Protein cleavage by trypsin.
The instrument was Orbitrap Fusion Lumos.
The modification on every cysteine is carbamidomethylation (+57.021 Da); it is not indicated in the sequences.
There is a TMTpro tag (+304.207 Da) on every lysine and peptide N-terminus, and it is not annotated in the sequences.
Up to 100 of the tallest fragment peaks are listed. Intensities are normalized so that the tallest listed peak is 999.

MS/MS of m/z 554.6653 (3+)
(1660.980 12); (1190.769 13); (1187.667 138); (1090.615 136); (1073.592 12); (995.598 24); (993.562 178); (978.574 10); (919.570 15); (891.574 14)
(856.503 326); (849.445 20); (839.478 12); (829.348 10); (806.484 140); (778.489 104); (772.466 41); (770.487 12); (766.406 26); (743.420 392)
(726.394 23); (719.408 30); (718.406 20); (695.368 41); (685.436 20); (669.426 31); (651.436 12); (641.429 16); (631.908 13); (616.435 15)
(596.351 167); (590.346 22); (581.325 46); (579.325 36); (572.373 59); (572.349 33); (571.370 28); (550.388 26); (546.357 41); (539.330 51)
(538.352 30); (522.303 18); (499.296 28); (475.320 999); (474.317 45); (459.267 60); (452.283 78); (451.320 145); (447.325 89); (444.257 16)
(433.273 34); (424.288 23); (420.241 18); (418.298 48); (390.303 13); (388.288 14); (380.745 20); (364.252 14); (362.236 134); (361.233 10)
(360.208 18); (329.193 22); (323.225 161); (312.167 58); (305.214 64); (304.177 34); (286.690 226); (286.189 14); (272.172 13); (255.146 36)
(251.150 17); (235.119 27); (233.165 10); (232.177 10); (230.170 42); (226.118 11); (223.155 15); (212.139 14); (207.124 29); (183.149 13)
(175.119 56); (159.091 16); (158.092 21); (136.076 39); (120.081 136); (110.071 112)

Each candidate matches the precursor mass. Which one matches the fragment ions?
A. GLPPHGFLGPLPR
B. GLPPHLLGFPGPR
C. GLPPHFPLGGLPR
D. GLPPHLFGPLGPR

GLPPHLFGPLGPR, choice D. Tally of matched b and y ions: 12 for A, 14 for B, 12 for C and 16 for D.

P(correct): 0.99
Fragment annotation: 175.12 -> y1, 272.17 -> y2, 329.19 -> y3, 539.33 -> y5, 596.35 -> y6, 743.42 -> y7, 856.50 -> y8, 993.56 -> y9, 1090.62 -> y10, 1187.67 -> y11, 362.24 -> b1, 475.32 -> b2, 572.37 -> b3, 669.43 -> b4, 806.48 -> b5, 919.57 -> b6, 158.09 -> y1-NH3, 255.15 -> y2-NH3, 312.17 -> y3-NH3, 522.30 -> y5-NH3, 579.33 -> y6-NH3, 726.39 -> y7-NH3, 839.48 -> y8-NH3, 420.24 -> y8-NH3++, 1073.59 -> y10-NH3, 447.33 -> a2, 641.43 -> a4, 778.49 -> a5, 891.57 -> a6, 207.12 -> PH-CO internal, 223.16 -> HL-CO internal, 235.12 -> PH internal, 251.15 -> HL internal, 110.07 -> imm H, 120.08 -> imm F, 305.21 -> whole tag